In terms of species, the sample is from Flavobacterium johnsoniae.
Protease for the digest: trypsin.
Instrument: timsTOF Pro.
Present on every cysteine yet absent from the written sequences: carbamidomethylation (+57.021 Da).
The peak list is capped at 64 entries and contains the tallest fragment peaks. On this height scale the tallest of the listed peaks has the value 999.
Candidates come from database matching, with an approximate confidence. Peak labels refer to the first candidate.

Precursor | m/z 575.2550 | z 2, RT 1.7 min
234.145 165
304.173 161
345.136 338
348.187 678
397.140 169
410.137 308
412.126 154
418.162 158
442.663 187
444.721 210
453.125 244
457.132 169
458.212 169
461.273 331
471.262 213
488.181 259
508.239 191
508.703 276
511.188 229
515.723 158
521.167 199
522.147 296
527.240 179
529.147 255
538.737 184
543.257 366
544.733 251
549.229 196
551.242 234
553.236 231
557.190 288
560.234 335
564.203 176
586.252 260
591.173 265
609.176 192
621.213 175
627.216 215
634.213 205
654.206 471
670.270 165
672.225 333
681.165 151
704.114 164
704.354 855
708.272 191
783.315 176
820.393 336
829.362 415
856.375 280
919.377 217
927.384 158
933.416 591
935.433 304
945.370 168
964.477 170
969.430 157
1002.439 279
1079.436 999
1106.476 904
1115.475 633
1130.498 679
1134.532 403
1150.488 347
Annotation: 234.145 [y2 +SK]; 348.187 [y3 +N]; 461.273 [y4 +I]; 704.354 [y6 +EN]; 933.416 [y8 +ND]; 458.212 [y8-H2O 2+]; 1002.439 [y9-H2O]; 557.190 [b5-H2O]
Sequences that fit:
1) ESNDENINSK	0.99
Calculated mass: 1148.4946 Da; Mass error: +0.8 ppm; Matched intensity: 18%; Cleavages seen: 5 of 9; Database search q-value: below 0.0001; Protein match: histidine kinase (Fjoh_3820, A5FD80); Position in protein: 312-321; Protein's organism: Flavobacterium johnsoniae; Neutral mass: 1148.495 Da